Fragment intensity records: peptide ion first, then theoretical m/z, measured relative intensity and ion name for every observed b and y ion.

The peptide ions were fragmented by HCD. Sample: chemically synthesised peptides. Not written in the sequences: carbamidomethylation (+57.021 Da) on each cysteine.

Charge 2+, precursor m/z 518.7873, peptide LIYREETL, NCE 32
132.10 = 10% (y1)
227.18 = 8% (b2)
233.15 = 7% (y2)
546.34 = 2% (b4)
647.34 = 5% (y5)
675.38 = 2% (b5)
804.43 = 17% (b6)
810.40 = 100% (y6)
905.47 = 10% (b7)
923.48 = 19% (y7)

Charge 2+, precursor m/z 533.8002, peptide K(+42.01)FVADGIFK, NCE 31
147.11 = 18% (y1)
294.18 = 51% (y2)
318.18 = 56% (b2)
407.27 = 3% (y3)
417.25 = 32% (b3)
464.29 = 21% (y4)
488.29 = 4% (b4)
579.31 = 18% (y5)
603.31 = 10% (b5)
650.35 = 54% (y6)
660.34 = 5% (b6)
749.42 = 100% (y7)
773.42 = 4% (b7)
896.49 = 38% (y8)

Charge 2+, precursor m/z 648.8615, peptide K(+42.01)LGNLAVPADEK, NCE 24
147.11 = 2% (y1)
276.16 = 7% (y2)
284.20 = 23% (b2)
341.22 = 7% (b3)
391.18 = 3% (y3)
455.26 = 10% (b4)
462.22 = 2% (y4)
559.27 = 100% (y5)
568.35 = 18% (b5)
639.38 = 8% (b6)
658.34 = 16% (y6)
729.38 = 31% (y7)
738.45 = 22% (b7)
842.46 = 12% (y8)
956.50 = 7% (y9)
1013.53 = 59% (y10)
1021.57 = 2% (b10)
1126.61 = 7% (y11)

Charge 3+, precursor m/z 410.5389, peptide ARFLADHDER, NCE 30
175.12 = 28% (y1)
228.15 = 10% (b2)
278.63 = 86% (y4^2+)
304.16 = 97% (y2)
371.66 = 9% (y6^2+)
375.21 = 28% (b3)
406.21 = 14% (b7^2+)
419.19 = 79% (y3)
463.73 = 28% (b8^2+)
488.30 = 37% (b4)
501.74 = 9% (y8^2+)
556.25 = 40% (y4)
559.34 = 19% (b5)
671.27 = 20% (y5)
674.36 = 100% (b6)
742.31 = 17% (y6)

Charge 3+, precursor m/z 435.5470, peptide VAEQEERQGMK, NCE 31
147.11 = 12% (y1)
171.11 = 12% (b2)
278.15 = 3% (y2)
335.17 = 1% (y3)
374.69 = 3% (y6^2+)
439.21 = 1% (y7^2+)
485.73 = 2% (b8^2+)
503.24 = 18% (y8^2+)
567.76 = 42% (y9^2+)
603.28 = 100% (y10^2+)
619.33 = 4% (y5)
748.38 = 6% (y6)
877.42 = 13% (y7)
1005.48 = 7% (y8)

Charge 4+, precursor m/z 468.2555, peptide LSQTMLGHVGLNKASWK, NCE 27
147.11 = 15% (y1)
201.12 = 36% (b2)
333.19 = 3% (y2)
367.20 = 3% (y6^2+)
399.56 = 4% (y11^3+)
420.22 = 9% (y3)
423.75 = 3% (y7^2+)
430.23 = 4% (b4)
437.25 = 4% (y12^3+)
452.26 = 7% (y8^2+)
480.93 = 11% (y13^3+)
491.26 = 16% (y4)
501.79 = 10% (y9^2+)
514.61 = 22% (y14^3+)
557.30 = 8% (y15^3+)
570.32 = 11% (y10^2+)
575.30 = 11% (b16^3+)
586.31 = 19% (y16^3+)
598.83 = 53% (y11^2+)
626.33 = 3% (b12^2+)
655.37 = 61% (y12^2+)
720.89 = 44% (y13^2+)
733.40 = 7% (y6)
771.42 = 100% (y14^2+)
903.50 = 16% (y8)
1002.57 = 7% (y9)

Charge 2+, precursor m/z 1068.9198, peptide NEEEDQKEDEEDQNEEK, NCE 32
244.09 = 100% (b2)
276.16 = 28% (y2)
373.14 = 48% (b3)
405.20 = 31% (y3)
519.24 = 31% (y4)
647.30 = 37% (y5)
760.82 = 26% (y12^2+)
947.38 = 40% (y15^2+)
1002.40 = 42% (b8)
1020.41 = 29% (y8)
1117.43 = 28% (b9)
1135.44 = 45% (y9)
1264.48 = 76% (y10)
1375.51 = 37% (b11)
1392.58 = 27% (y11)
1490.54 = 32% (b12)

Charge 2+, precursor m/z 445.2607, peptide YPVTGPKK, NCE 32
147.11 = 13% (y1)
261.12 = 21% (b2)
363.73 = 100% (y7^2+)
372.26 = 10% (y3)
429.28 = 20% (y4)
530.33 = 81% (y5)
629.40 = 69% (y6)
726.45 = 74% (y7)

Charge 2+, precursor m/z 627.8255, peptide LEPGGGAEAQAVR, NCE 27
243.13 = 3% (b2)
506.76 = 100% (y11^2+)
544.32 = 2% (y5)
673.36 = 2% (y6)
858.44 = 2% (y9)
915.46 = 3% (y10)
1012.52 = 7% (y11)

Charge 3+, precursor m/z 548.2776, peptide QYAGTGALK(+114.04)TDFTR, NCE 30
175.12 = 8% (y1)
276.17 = 7% (y2)
292.13 = 6% (b2)
320.16 = 1% (y5^2+)
363.17 = 2% (b3)
420.19 = 1% (b4)
423.24 = 25% (y3)
441.23 = 24% (y6^2+)
497.77 = 22% (y7^2+)
521.24 = 2% (b5)
533.29 = 4% (y8^2+)
538.26 = 33% (y4)
561.80 = 11% (y9^2+)
612.32 = 10% (y10^2+)
639.31 = 100% (y5)
640.83 = 14% (y11^2+)
649.29 = 6% (b7)
676.35 = 12% (y12^2+)
762.38 = 6% (b8)
881.45 = 39% (y6)
994.53 = 12% (y7)
1065.57 = 3% (y8)
1122.59 = 5% (y9)

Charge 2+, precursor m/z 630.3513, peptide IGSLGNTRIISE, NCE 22
148.06 = 18% (y1)
171.11 = 9% (b2)
235.09 = 100% (y2)
258.14 = 27% (b3)
348.18 = 18% (y3)
371.23 = 9% (b4)
456.77 = 36% (b9^2+)
513.31 = 64% (b10^2+)
545.30 = 27% (y10^2+)
556.82 = 45% (b11^2+)
573.81 = 9% (y11^2+)
617.36 = 9% (y5)
718.41 = 18% (y6)
799.44 = 9% (b8)
832.45 = 18% (y7)
889.47 = 82% (y8)
912.53 = 36% (b9)
1002.56 = 18% (y9)
1025.61 = 73% (b10)
1089.59 = 9% (y10)
1146.61 = 27% (y11)

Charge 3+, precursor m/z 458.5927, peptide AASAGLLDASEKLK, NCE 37
143.08 = 60% (b2)
147.11 = 18% (y1)
230.11 = 11% (b3)
260.20 = 20% (y2)
301.15 = 2% (b4)
302.69 = 2% (y5^2+)
338.21 = 6% (y6^2+)
358.17 = 4% (b5)
388.29 = 32% (y3)
395.72 = 4% (y7^2+)
452.26 = 9% (y8^2+)
517.33 = 17% (y4)
537.31 = 4% (y10^2+)
572.83 = 1% (y11^2+)
604.37 = 39% (y5)
616.35 = 2% (y12^2+)
675.40 = 53% (y6)
790.43 = 100% (y7)
903.51 = 67% (y8)
1016.60 = 5% (y9)
1073.62 = 13% (y10)